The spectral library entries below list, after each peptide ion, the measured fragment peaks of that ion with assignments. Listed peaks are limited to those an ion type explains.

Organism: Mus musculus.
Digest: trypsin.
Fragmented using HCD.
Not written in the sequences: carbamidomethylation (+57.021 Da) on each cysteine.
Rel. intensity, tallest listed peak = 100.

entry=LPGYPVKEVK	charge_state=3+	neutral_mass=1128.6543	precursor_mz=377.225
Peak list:
127.087,14 <int(PG-CO)>
129.102,94 <y1-H2O>
130.086,35 <y1-NH3>
136.076,72 <immonium Y>
147.113,52 <y1>
155.082,100 <int(PG)>
169.134,11 <int(PV-CO)>
183.149,9 <a2>
197.129,9 <int(PV)>
228.171,6 <y2-H2O>
246.181,39 <y2>
318.145,40 <int(PGY)>
325.224,15 <int(PVK)>
339.531,54 <y9(3+)>
350.224,44 <y6(2+)>
357.214,24 <y3-H2O>
375.224,11 <y3>
415.198,21 <int(PGYP)>
431.756,7 <y7(2+)>
454.266,23 <int(PVKE)>
460.269,7 <y8(2+)>
503.319,29 <y4>
508.793,35 <y9(2+)>
514.267,10 <int(PGYPV)>
553.335,19 <int(PVKEV)>
602.388,11 <y5>
699.441,96 <y6>
862.503,13 <y7>
919.526,31 <y8>
Reliability: secure

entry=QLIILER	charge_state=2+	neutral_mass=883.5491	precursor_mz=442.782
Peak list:
101.071,18 <a1>
102.055,2 <immonium E>
112.087,2 <immonium R-NH3>
158.092,4 <y1-NH3>
175.119,34 <y1>
199.180,15 <int(LI-CO)>
214.155,34 <a2>
215.139,2 <int(LE-CO)>
224.139,34 <b2-H2O>
225.123,5 <b2-NH3>
227.175,9 <int(LI)>
242.150,12 <b2>
243.134,3 <int(LE)>
265.669,2 <y4(2+)>
287.135,5 <y2-NH3>
304.162,16 <y2>
337.223,8 <b3-H2O>
338.207,7 <b3-NH3>
340.259,1 <int(LII)>
355.234,5 <b3>
400.219,10 <y3-NH3>
417.245,60 <y3>
433.777,43 <precursor-H2O(2+)>
450.306,3 <b4-H2O>
513.304,3 <y4-NH3>
530.330,88 <y4>
563.391,2 <b5-H2O>
626.388,1 <y5-NH3>
643.414,100 <y5>
756.498,12 <y6>
Reliability: secure